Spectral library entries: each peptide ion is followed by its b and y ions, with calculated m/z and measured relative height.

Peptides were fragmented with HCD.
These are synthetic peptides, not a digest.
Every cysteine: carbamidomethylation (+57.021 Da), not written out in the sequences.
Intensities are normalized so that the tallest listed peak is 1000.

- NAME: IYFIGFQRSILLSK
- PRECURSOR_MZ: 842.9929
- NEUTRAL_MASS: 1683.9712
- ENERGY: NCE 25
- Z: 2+
234.145   1000 "y2"
277.155   333 "b2"
347.229   333 "y3"
424.223   333 "b3"
704.919   667 "y12++"
1148.679   667 "y10"
1338.757   333 "b11"
1451.841   667 "b12"
$$$$

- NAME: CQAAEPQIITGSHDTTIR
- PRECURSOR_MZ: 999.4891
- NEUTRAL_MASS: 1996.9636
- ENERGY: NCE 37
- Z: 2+
175.119   200 "y1"
288.203   40 "y2"
289.096   930 "b2"
360.134   1000 "b3"
389.251   90 "y3"
431.171   280 "b4"
490.298   600 "y4"
560.213   80 "b5"
605.325   90 "y5"
607.330   20 "y11++"
719.886   20 "y13++"
742.384   70 "y6"
785.325   20 "b7"
829.416   80 "y7"
886.438   240 "y8"
987.485   430 "y9"
1100.569   440 "y10"
1213.654   180 "y11"
1341.712   50 "y12"
1438.765   960 "y13"
1567.807   60 "y14"
1638.845   60 "y15"
1709.882   40 "y16"
$$$$

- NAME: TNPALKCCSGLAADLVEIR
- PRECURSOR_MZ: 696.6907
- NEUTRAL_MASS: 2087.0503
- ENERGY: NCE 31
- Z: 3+
175.119   160 "y1"
216.098   490 "b2"
288.203   190 "y2"
313.151   20 "b3"
313.187   20 "b6++"
384.188   70 "b4"
417.246   140 "y3"
473.218   30 "b8++"
497.272   30 "b5"
516.314   230 "y4"
545.244   30 "b10++"
629.398   300 "y5"
730.337   50 "b14++"
744.425   440 "y6"
796.400   210 "y14++"
815.462   620 "y7"
836.413   20 "b16++"
852.942   160 "y15++"
886.499   630 "y8"
888.461   110 "y16++"
936.987   1000 "y17++"
957.477   20 "b18++"
999.583   70 "y9"
1056.605   100 "y10"
1089.482   20 "b10"
1143.637   70 "y11"
1273.603   20 "b12"
1303.667   80 "y12"
1463.698   110 "y13"
$$$$

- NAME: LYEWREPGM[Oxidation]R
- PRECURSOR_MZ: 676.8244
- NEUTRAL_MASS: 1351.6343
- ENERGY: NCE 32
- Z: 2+
175.119   636 "y1"
277.155   545 "b2"
406.197   273 "b3"
474.229   1000 "y7++"
476.229   727 "y4"
605.271   182 "y5"
748.378   364 "b5"
877.420   1000 "b6"
1178.530   91 "b9"
$$$$

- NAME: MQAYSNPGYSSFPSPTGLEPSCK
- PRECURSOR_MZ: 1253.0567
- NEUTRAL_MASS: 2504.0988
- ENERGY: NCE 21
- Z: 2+
147.113   20 "y1"
260.106   60 "b2"
307.143   40 "y2"
331.143   140 "b3"
394.175   20 "y3"
491.228   980 "y4"
494.207   150 "b4"
581.239   90 "b5"
620.271   270 "y5"
695.282   450 "b6"
733.355   30 "y6"
790.376   150 "y7"
792.334   40 "b7"
849.356   60 "b8"
891.424   20 "y8"
905.919   150 "y17++"
962.941   80 "y18++"
988.477   310 "y9"
1006.457   40 "y19++"
1012.419   250 "b9"
1075.509   50 "y10"
1087.989   90 "y20++"
1099.451   140 "b10"
1123.507   160 "y21++"
1172.562   1000 "y11"
1186.483   100 "b11"
1319.630   210 "y12"
1333.552   320 "b12"
1406.662   150 "y13"
1430.604   10 "b13"
1493.694   350 "y14"
1517.637   90 "b14"
1656.757   60 "y15"
1713.779   30 "y16"
1715.737   40 "b16"
1810.832   580 "y17"
$$$$